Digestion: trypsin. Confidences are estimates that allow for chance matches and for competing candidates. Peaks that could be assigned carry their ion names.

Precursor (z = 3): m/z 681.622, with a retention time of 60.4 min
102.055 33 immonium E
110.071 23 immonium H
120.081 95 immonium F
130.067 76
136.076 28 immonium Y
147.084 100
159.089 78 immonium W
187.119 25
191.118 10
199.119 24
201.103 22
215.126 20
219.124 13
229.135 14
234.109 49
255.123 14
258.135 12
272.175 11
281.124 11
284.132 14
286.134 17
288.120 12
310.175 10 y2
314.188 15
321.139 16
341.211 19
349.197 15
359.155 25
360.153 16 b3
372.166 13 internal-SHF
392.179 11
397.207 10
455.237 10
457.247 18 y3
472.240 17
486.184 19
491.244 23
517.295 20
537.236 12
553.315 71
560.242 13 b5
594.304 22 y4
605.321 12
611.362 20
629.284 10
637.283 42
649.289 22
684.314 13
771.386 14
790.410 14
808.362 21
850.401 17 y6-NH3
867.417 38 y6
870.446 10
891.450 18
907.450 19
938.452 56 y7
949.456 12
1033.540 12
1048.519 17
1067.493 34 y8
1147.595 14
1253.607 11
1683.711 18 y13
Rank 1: DPFAEDDWEAWSHFYK 0.99
Elemental formula: C97H119N21O29
Theoretical neutral mass: 2041.8483 Da
Intensity explained: 34%
Bond coverage: 8 of 15
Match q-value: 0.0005
Measured neutral mass: 2041.844 Da
Order taken from the database: D1-F3, A4-E5, D6-W8, W11-S12, Y15-K16